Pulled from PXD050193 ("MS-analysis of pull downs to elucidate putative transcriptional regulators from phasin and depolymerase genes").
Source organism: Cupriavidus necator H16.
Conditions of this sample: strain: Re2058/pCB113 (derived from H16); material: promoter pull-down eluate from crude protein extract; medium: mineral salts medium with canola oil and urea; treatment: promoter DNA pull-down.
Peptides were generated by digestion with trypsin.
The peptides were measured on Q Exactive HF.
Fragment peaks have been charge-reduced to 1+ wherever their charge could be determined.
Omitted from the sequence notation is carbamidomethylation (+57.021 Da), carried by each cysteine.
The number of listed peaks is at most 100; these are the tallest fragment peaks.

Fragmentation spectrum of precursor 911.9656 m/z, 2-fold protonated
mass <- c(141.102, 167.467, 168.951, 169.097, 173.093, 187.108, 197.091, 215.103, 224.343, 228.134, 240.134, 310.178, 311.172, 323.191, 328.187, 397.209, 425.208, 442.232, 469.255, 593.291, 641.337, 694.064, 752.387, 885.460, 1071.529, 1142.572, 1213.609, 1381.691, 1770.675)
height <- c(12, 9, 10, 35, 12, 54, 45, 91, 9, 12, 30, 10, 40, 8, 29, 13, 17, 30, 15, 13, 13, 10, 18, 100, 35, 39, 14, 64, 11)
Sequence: (ac)-TALNPAAAWPFPTGNRP (prob. 0.80); alternatively another sequence or form (prob. 0.20)
Assignments:
- 641.337: y_6
- 885.460: y_8
- 1071.529: y_9
- 1142.572: y_10
- 1213.609: y_11
- 1381.691: y_13
- 215.103: b_2
- 328.187: b_3
- 442.232: b_4
- 752.387: b_8
- 197.091: b_2-H2O
- 310.178: b_3-H2O
- 425.208: b_4-NH3
- 593.291: b_6-NH3
- 187.108: a_2
- 141.102: int. PA-CO
- 169.097: int. PA
- 228.134: int. LN
- 240.134: int. PAA
- 311.172: int. PAAA